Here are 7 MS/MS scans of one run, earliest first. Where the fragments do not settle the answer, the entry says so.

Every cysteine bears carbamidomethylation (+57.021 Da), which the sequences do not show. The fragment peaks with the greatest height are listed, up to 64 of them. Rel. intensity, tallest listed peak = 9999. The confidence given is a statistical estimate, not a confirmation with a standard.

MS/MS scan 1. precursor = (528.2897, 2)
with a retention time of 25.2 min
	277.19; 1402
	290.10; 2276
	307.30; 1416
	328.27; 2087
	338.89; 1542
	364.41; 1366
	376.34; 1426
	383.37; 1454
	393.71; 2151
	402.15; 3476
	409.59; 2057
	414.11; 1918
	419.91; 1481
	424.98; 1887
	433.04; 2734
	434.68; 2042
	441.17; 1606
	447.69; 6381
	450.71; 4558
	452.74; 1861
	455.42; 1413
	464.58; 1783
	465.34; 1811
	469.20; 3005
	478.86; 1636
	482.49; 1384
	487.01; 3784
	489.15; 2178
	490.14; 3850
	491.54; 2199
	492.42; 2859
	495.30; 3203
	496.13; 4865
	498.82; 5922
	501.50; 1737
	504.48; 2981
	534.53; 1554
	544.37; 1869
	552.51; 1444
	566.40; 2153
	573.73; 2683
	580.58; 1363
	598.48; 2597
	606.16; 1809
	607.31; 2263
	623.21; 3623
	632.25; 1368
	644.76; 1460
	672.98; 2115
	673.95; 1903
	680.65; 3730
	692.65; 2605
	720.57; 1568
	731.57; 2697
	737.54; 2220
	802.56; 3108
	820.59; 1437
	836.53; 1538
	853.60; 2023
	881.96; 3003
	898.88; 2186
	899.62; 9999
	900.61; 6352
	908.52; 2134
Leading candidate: RPAVQAGGGSR 99%
Modified residues: none | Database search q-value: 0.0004
Marked peaks: 899.62 [y10], 900.61 [y10 iso1], 450.71 [y10^2], 680.65 [b7], 402.15 [y9^2], 802.56 [y9], 504.48 [y6], 731.57 [y8], 737.54 [b8], 720.57 [b8-NH3], 534.53 [b5-H2O], 552.51 [b5], 376.34 [y4], 307.30 [b3-H2O], 632.25 [y7]

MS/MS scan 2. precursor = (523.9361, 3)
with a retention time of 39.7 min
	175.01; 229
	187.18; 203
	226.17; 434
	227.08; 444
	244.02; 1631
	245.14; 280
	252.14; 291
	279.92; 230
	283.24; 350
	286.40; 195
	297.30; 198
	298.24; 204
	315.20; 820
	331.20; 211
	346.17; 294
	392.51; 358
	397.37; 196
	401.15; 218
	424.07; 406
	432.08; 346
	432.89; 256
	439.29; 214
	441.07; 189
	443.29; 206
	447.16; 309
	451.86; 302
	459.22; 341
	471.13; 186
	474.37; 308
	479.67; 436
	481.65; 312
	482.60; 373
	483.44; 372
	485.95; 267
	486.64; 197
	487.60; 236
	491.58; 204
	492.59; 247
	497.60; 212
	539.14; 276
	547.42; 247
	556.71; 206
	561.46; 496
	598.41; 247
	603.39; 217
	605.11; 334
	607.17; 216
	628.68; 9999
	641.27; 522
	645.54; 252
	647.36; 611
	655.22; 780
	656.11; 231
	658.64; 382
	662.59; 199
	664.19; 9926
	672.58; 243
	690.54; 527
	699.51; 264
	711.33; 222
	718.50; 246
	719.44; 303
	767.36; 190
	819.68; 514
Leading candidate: DQAPEQKDQALAQK 90%
Modified residues: none | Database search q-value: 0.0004
Marked peaks: 628.68 [y11^2], 664.19 [y12^2], 244.02 [b2], 315.20 [b3], 459.22 [y4], 346.17 [y3]

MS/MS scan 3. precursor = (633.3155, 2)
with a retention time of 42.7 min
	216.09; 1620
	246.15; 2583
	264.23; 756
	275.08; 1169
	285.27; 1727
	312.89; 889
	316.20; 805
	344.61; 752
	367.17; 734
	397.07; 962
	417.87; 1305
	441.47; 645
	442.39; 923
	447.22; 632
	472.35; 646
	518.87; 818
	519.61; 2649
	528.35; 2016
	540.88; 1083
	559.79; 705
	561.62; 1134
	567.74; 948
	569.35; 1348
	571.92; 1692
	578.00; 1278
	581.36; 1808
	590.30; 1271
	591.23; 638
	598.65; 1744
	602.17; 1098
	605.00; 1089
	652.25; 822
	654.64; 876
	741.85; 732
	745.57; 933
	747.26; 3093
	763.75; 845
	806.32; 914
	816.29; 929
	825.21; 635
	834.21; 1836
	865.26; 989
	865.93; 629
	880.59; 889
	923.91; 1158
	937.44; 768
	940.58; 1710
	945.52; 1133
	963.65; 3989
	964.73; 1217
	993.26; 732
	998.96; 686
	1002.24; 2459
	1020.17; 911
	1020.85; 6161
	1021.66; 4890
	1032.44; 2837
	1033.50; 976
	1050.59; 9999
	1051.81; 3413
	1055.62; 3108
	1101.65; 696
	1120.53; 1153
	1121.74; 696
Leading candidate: SKSESDASLDVK 99%
Modified residues: none | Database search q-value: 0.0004
Marked peaks: 1050.59 [y10], 963.65 [y9], 747.26 [y7], 1032.44 [y10-H2O], 246.15 [y2], 834.21 [y8], 285.27 [b3-H2O], 216.09 [b2], 417.87 [y8^2], 964.73 [y9 iso1], 275.08 [a3], 945.52 [y9-H2O], 1033.50 [y10-H2O iso1], 1101.65 [b11-H2O]

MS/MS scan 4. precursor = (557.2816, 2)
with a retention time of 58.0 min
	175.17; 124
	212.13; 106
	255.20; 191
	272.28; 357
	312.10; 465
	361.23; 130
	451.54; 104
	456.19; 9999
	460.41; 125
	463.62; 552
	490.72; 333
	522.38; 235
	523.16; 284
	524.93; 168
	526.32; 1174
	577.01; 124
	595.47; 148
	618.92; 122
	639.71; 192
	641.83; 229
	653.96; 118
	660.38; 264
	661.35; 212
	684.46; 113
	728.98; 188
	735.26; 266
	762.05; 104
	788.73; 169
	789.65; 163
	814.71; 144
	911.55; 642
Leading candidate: AAEEEAGPLAR 35%; or SLCVSTPGHR 10%
More than one sequence is compatible with the scan.
Marked peaks (top candidate): 456.19 [y4], 911.55 [a10], 272.28 [b3]

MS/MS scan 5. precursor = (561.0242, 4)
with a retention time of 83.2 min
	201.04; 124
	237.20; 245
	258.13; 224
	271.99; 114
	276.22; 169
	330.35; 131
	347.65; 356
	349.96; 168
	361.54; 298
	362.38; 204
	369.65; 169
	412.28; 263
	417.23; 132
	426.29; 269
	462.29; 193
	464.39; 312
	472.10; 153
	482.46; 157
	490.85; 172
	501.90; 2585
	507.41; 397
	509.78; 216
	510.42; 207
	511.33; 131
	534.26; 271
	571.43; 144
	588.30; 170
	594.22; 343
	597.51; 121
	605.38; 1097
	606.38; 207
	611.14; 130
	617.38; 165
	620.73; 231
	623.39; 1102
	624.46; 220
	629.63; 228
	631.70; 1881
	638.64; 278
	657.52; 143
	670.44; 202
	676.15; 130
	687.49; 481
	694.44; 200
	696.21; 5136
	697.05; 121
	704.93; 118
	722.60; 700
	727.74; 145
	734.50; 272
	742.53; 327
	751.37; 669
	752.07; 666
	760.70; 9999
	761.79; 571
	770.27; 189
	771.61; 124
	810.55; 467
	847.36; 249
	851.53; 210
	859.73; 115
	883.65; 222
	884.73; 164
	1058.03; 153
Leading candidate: DAHVSIVEECVPEKVSGEEK 90%
Modified residues: only the fixed ones | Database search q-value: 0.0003
Marked peaks: 760.70 [y13^2], 696.21 [y12^2], 501.90 [y9^2], 631.70 [y11^2], 623.39 [b6], 605.38 [b6-H2O], 426.29 [b8^2], 258.13 [y2-H2O], 624.46 [b6 iso1], 851.53 [b8], 606.38 [b6-H2O iso1], 510.42 [b5]

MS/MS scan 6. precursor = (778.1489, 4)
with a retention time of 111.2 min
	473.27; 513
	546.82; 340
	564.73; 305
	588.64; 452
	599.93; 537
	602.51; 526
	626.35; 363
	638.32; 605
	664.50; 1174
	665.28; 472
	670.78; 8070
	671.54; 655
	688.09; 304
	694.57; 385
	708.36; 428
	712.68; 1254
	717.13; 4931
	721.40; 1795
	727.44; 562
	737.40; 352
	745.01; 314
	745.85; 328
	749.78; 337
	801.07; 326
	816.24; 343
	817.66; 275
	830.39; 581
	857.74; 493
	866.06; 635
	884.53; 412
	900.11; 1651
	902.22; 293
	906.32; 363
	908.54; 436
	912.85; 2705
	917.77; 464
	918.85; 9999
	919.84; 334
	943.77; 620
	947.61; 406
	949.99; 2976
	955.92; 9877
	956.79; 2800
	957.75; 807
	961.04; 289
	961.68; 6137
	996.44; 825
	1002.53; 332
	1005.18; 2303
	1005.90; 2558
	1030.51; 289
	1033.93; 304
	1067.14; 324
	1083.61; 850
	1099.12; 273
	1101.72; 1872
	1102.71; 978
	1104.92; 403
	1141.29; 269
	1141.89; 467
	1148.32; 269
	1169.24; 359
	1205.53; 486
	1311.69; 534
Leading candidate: DIQGTEEEKAPPTLFGHTLGASLEDTKPK 99%
Modified residues: none | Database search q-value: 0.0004
Marked peaks: 918.85 [y26^3], 670.78 [y19^3], 717.13 [y6], 1005.18 [y19^2], 664.50 [y19-H2O^3], 1083.61 [b10-H2O], 996.44 [y19-NH3^2 or y19-H2O^2], 830.39 [y7], 727.44 [y14^2], 473.27 [y4], 1169.24 [y22^2], 801.07 [y15^2], 902.22 [b8], 1030.51 [b9]

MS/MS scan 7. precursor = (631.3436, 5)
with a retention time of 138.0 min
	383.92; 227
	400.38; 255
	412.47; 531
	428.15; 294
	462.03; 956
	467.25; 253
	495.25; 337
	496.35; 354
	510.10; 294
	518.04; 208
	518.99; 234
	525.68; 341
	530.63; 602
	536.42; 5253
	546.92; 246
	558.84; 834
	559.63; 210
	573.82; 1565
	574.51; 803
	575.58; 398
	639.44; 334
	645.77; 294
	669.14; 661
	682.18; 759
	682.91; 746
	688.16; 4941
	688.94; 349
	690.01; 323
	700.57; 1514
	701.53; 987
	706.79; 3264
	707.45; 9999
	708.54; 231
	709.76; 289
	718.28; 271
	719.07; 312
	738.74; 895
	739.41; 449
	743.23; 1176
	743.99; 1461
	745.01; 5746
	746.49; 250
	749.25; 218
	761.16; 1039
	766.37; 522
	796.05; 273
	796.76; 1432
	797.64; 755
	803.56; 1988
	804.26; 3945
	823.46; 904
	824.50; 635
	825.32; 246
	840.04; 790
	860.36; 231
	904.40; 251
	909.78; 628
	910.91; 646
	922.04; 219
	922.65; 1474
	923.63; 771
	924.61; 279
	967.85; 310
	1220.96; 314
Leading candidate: IAGDAPLQGVLGGALTIPCHVHYLRPSPSR 90%
Modified residues: only the fixed ones | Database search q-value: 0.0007
Marked peaks: 688.16 [y18^3], 706.79 [y19^3], 803.56 [y13^2], 922.65 [b10], 796.76 [y22^3], 462.03 [b10^2], 823.46 [b9], 738.74 [y20-H2O^3 or y20-NH3^3], 923.63 [b10 iso1], 766.37 [b8]

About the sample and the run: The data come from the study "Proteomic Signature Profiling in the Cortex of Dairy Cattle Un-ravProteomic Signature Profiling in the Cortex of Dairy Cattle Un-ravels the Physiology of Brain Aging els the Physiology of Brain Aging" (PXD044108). The origin of the sample is Bos taurus. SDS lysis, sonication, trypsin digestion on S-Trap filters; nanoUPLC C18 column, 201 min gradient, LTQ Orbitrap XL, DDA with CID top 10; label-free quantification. The sample: material: brain cortex; health: healthy; treatment: aged (16-24 years). Proteins were cut into peptides with trypsin. For these spectra the fragmentation method was CID. Fragment m/z values are accurate only to about 0.5.